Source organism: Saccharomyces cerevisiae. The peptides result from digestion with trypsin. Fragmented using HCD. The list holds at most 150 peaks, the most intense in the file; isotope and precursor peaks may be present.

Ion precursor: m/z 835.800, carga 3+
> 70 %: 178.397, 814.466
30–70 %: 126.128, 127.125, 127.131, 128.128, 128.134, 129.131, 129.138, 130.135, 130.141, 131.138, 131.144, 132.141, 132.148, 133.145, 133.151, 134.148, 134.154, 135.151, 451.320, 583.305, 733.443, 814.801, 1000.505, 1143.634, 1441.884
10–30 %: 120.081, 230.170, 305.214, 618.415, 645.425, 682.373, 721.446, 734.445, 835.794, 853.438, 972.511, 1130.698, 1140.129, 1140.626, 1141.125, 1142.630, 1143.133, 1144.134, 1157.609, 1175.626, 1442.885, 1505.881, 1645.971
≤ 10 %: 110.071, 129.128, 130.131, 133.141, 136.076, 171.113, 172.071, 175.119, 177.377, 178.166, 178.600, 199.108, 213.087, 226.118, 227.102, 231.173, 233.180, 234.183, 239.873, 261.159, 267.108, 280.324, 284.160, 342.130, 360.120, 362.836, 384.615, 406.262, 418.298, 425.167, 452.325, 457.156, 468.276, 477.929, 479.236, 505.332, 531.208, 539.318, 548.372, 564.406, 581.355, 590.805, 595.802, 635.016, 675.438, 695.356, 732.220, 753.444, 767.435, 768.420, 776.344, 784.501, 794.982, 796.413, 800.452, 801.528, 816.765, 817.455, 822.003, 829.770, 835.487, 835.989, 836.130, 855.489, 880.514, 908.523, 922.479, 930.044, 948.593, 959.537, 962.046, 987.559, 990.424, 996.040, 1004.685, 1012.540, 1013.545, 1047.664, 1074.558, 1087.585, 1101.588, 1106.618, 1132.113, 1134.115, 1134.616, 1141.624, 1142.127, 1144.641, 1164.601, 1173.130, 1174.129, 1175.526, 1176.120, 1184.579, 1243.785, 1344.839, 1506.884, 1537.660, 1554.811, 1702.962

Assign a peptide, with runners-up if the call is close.
(tmtpro)-YDVNGFPTLM(ox)VFRPPK(tmtpro) [0.99]

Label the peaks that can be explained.
451.320: y1+, 548.372: y2+, 645.425: y3+, 801.528: y4+, 948.593: y5+, 1047.664: y6+, 1505.881: y10+, 753.444: y10++, 855.489: y12++, 962.046: y14++, 468.276: b1+, 583.305: b2+, 682.373: b3+, 796.413: b4+, 853.438: b5+, 1000.505: b6+, 784.501: y4-NH3+, 1130.698: y7-CH4SO+, 1243.785: y8-CH4SO+, 1344.839: y9-CH4SO+, 1441.884: y10-CH4SO+, 721.446: y10-CH4SO++, 1645.971: y12-CH4SO+, 930.044: y14-CH4SO++, 922.479: b13-NH3++, 768.420: a4+, 972.511: a6+, 814.466: prec-CH4SO+++, 835.794: prec+++, 120.081: imm. F, 136.076: imm. Y, 305.214: intact tag, 126.128: tag reporter, 127.125: tag reporter, 127.131: tag reporter, 128.128: tag reporter, 128.134: tag reporter, 129.128: tag reporter, 129.131: tag reporter, 129.138: tag reporter, 130.131: tag reporter, 130.135: tag reporter, 130.141: tag reporter, 131.138: tag reporter, 131.144: tag reporter, 132.141: tag reporter, 132.148: tag reporter, 133.141: tag reporter, 133.145: tag reporter, 133.151: tag reporter, 134.148: tag reporter, 134.154: tag reporter, 135.151: tag reporter, 452.325: y1+ iso1, 814.801: prec-CH4SO+++ iso1, 836.130: prec+++ iso1, 1442.885: y10-CH4SO+ iso1, 1506.884: y10+ iso1